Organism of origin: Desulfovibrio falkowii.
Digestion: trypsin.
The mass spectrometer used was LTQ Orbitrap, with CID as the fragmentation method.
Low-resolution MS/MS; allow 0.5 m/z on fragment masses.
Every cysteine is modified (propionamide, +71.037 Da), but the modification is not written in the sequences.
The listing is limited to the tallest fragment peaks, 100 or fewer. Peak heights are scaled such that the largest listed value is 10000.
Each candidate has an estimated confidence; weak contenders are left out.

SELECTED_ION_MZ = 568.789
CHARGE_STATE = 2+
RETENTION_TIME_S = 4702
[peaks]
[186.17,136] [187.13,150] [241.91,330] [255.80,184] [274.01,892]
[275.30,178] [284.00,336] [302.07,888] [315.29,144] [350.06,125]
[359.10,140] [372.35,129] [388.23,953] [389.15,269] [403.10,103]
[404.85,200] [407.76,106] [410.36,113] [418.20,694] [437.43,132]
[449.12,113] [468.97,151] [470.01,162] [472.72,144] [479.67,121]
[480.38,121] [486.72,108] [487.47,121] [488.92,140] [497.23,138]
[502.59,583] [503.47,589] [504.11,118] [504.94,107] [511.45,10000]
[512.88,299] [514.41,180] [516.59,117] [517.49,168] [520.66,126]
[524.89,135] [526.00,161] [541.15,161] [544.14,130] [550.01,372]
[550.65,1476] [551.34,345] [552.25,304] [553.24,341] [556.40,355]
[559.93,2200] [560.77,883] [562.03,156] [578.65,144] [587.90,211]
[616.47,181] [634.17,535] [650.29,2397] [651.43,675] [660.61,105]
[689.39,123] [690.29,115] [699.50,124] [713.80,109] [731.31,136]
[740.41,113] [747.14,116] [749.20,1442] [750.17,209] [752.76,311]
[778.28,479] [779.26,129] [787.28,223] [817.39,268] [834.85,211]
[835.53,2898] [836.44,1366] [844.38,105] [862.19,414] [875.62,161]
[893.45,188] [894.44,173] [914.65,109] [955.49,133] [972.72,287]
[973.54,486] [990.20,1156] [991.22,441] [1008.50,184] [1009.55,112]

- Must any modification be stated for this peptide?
  No modifications to list.

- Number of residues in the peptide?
  Length: 9 residues.

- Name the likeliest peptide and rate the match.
  DWGKFDLQK
Confidence: high

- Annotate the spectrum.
  274.01	a2
284.00	b2-H2O
302.07	b2
388.23	y3
389.15	y3 isotope
418.20	y7 2+
511.45	y8 2+
559.93	prec-H2O 2+
634.17	b5
650.29	y5
651.43	y5 isotope
749.20	b6
750.17	b6 isotope
778.28	y6
779.26	y6 isotope
817.39	y7-H2O
835.53	y7
836.44	y7 isotope
862.19	b7
973.54	b8-NH3
990.20	b8
991.22	b8 isotope

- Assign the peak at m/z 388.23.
  The peak at m/z 388.23 comes from y3, that is, the last 3 residues (LQK), charge 1+.

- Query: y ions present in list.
  y3, y5, y6, y7 and y8.

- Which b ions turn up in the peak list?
  b2, b5, b6, b7 and b8.

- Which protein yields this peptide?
  Dissimilatory-type sulfite reductase subunit alpha (dsrA_2, A0ABQ0ECI9), residues 270 to 278 (not unique: other genes encoding it, 1).